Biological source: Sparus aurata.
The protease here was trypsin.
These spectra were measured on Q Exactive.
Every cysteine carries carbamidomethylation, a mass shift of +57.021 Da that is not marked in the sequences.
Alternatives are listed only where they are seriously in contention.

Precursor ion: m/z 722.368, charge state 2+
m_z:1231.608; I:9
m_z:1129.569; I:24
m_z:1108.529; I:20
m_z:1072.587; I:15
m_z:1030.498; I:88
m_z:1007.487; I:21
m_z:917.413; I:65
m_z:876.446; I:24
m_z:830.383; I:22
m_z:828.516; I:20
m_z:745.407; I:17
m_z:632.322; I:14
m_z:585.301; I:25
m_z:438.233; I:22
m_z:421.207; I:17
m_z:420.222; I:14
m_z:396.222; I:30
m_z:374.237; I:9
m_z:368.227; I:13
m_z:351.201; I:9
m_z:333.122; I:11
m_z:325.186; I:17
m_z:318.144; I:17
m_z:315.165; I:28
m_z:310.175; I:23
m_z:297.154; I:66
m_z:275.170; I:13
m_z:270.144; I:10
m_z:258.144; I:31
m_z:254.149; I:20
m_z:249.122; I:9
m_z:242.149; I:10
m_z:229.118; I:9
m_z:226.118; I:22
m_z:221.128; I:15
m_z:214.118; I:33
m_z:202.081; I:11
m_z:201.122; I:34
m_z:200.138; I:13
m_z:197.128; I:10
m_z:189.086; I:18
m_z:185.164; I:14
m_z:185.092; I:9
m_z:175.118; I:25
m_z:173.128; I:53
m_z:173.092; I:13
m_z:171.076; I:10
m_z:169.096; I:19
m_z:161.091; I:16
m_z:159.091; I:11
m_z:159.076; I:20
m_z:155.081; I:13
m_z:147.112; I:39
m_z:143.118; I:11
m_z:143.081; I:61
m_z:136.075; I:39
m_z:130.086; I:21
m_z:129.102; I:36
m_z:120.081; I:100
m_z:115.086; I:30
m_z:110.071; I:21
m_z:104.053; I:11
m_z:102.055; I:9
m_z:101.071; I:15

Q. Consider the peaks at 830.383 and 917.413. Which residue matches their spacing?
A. The gap equals 87.030 and corresponds to serine (S), which has a residue mass of 87.032.

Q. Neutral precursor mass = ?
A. The neutral mass is 1442.721 Da, from (m/z − 1.00728) × 2.

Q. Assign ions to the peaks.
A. 147.112 -> y1 +K | 310.175 -> y2 +Y | 438.233 -> y3 +Q | 585.301 -> y4 +F | 830.383 -> y6 +NM | 917.413 -> y7 +S | 1030.498 -> y8 +L | 1129.569 -> y9 +V | 143.081 -> b2 +AA | 214.118 -> b3 +A | 315.165 -> b4 +T | 129.102 -> y1-H2O | 130.086 -> y1-NH3 | 420.222 -> y3-H2O | 421.207 -> y3-NH3 | 297.154 -> b4-H2O | 396.222 -> b5-H2O | 115.086 -> a2 | 155.081 -> internal-AT-H2O | 173.092 -> internal-AT | 173.128 -> internal-TV-CO | 201.122 -> internal-TV | 202.081 -> internal-SN | 333.122 -> internal-SNM | 101.071 -> imm. Q | 104.053 -> imm. M | 120.081 -> imm. F | 136.075 -> imm. Y

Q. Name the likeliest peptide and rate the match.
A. AAATVLSNMFQYK
Assignment confidence: almost certain
Apparently also in the isolation window: TSFTMMIEEVQK (2+), giving 189.086 -> b2 | 275.170 -> y2 | 374.237 -> y3 | 632.322 -> y5 | 745.407 -> y6 | 876.446 -> y7 | 1007.487 -> y8 | 1108.529 -> y9